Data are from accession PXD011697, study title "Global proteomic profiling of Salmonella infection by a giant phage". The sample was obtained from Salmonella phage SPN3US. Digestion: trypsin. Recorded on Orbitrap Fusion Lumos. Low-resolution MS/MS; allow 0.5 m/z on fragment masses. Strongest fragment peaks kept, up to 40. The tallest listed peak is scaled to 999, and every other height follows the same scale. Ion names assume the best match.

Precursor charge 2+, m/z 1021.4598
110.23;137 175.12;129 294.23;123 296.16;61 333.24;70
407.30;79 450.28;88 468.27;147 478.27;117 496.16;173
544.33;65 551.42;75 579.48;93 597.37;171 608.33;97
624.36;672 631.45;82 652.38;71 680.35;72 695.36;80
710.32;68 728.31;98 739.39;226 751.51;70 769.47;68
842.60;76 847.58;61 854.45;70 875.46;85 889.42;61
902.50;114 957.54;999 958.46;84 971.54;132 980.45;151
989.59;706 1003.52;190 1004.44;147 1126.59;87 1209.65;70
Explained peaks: imm H at 110.23; y_1 at 175.12; y_3 at 333.24; a_5 at 468.27; b_5-H2O or y_4-H2O at 478.27; y_4 or b_5 at 496.16; b_6-H2O at 579.48; b_6 at 597.37; y_6 at 624.36; b_12 2+ at 652.38; b_7-H2O at 680.35; y_7 at 739.39; b_8-H2O at 751.51; b_8 at 769.47; y_15 2+ at 842.60; y_8 at 902.50; y_9-H2O at 971.54; y_9 at 989.59; y_10 at 1126.59
Suggested sequence: VTASHTTAM(ox)HSYN(deam)GAYASR
Estimated probability: 0.98
Modifications: oxidation on M9 and deamidation on N13 | Molecular formula: C85H128N26O31S | Theoretical neutral mass: 2040.8960 Da | Bond coverage: 10 of 18 | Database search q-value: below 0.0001 | Neutral mass: 2040.905 Da